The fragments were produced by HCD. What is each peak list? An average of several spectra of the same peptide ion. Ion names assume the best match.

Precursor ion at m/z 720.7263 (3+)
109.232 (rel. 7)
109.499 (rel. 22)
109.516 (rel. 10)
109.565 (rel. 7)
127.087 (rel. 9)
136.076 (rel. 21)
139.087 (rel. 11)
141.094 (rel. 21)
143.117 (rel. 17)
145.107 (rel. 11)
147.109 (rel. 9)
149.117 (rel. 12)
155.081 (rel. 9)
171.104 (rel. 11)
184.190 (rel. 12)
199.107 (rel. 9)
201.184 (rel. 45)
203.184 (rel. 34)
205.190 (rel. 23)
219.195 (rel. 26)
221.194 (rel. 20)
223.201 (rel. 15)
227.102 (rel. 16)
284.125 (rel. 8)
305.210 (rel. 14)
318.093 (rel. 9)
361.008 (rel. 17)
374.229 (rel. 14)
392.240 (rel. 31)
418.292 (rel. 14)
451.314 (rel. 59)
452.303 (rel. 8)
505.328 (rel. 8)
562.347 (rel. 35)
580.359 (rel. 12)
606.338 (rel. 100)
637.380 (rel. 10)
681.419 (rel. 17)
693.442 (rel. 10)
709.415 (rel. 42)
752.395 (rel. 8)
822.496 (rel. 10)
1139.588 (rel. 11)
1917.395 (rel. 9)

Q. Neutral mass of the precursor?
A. 2159.157 Da [(m/z − 1.00728) × 3].

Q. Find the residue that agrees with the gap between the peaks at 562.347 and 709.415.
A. Subtraction gives 147.068, which matches the residue mass of phenylalanine (F) (147.068).

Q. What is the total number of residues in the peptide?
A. Residues: 15.

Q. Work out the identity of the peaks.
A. y_1+ 451.31, y_3+ 637.38, y_4+ 752.40, b_1+ 392.24, b_2+ 505.33, b_3+ 562.35, b_4+ 709.42, b_5+ 822.50, b_8+ 1139.59, a_4+ 681.42, internal SDD 318.09, whole tag 305.21

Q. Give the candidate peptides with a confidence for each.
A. (itraq8)-SIGFISDDVGLDADK(itraq8) - confident